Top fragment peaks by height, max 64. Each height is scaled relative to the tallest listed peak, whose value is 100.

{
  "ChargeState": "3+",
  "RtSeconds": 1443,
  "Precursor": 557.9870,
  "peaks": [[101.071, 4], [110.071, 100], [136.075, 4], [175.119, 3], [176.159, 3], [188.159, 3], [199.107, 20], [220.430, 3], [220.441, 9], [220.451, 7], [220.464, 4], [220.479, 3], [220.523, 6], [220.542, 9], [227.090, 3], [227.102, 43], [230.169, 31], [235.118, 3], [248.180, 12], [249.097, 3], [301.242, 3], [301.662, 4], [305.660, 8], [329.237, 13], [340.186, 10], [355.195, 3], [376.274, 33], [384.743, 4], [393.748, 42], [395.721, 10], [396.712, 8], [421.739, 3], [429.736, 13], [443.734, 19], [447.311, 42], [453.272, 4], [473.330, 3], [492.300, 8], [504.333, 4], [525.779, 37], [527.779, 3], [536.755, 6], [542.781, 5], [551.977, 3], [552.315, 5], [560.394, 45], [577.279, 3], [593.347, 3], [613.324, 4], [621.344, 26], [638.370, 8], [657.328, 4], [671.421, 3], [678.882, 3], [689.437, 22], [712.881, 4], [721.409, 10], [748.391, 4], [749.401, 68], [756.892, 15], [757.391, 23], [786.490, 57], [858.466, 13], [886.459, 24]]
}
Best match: (tmt)-VYEQHPELAK(tmt)
Probability correct: 99%
Alternatives: n/a
PTMs: a TMT 6/10/11-plex tag on the N-terminus and a TMT 6/10/11-plex tag on K10 | Molecular formula: C71[13C]8H124N16[15N]2O21 | Calculated monoisotopic mass: 1670.9398 Da | Precursor mass error: -0.3 ppm | Bond coverage: 9 of 9 | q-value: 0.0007 | Specificity: one end was not made by the enzyme | Order not shown by the fragments: none
Ions assigned: 376.274 = y1 | 447.311 = y2 | 560.394 = y3 | 689.437 = y4 | 786.490 = y5 | 393.748 = y5²⁺ | 329.237 = b1 | 492.300 = b2 | 621.344 = b3 | 749.401 = b4 | 886.459 = b5 | 443.734 = b5²⁺ | 613.324 = b8²⁺ | 671.421 = y4-H2O | 384.743 = y5-H2O²⁺ | 453.272 = y6-H2O²⁺ | 301.242 = a1 | 593.347 = a3 | 721.409 = a4 | 858.466 = a5 | 551.977 = prec-H2O³⁺ | 552.315 = prec-NH3³⁺ | 199.107 = internal PE-CO | 227.102 = internal PE | 235.118 = internal HP | 340.186 = internal PEL | 101.071 = immonium Q | 110.071 = immonium H | 136.075 = immonium Y | 230.169 = cleaved tag

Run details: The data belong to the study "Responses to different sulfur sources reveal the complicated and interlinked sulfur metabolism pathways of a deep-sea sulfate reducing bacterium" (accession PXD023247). Sample species: Oceanidesulfovibrio marinus. Sample details: run type: fraction series; strain: CS1; material: cells. Cleaved with trypsin. Spectra were acquired by HCD fragmentation; the instrument was Q Exactive Plus.